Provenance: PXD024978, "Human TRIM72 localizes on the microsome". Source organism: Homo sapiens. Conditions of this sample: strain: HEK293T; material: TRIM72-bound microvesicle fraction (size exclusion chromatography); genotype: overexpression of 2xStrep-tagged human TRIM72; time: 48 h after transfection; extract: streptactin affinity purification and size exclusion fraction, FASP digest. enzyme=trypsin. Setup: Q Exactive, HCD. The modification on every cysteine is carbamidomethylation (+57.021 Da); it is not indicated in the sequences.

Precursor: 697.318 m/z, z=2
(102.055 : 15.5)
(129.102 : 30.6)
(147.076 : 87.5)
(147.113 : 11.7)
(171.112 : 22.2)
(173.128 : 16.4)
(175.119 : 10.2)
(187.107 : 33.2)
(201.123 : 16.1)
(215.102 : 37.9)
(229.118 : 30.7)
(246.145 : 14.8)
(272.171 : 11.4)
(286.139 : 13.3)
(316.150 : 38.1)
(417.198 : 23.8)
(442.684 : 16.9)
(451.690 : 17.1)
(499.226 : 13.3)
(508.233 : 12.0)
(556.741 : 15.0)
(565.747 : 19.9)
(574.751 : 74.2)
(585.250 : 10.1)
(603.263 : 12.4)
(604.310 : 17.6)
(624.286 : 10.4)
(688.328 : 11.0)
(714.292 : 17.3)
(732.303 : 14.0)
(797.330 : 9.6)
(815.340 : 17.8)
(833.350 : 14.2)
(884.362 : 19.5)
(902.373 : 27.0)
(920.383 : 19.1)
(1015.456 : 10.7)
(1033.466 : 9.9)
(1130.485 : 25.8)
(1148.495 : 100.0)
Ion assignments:
147.08  y2 +AG
246.15  y3 +V
603.26  b5
732.30  b6 +E
833.35  b7 +T
920.38  b8 +S
1033.47  b9 +I
1148.50  b10 +D
574.75  b10++
624.29  b11++ +V
585.25  b5-H2O
714.29  b6-H2O
815.34  b7-H2O
902.37  b8-H2O
451.69  b8-H2O++
1015.46  b9-H2O
508.23  b9-H2O++
1130.49  b10-H2O
565.75  b10-H2O++
102.06  a1
171.11  int VA
173.13  int SI-CO
187.11  int DV-CO
201.12  int SI
215.10  int DV
229.12  int ID
286.14  int DVA
316.15  int SID
417.20  int TSID
Sequence: ESKEEETSIDVAG
Confidence: 0.99
PTMs: none; Protein match: Monocarboxylate transporter 1 (SLC16A1, P53985); Termini: one end was not made by the enzyme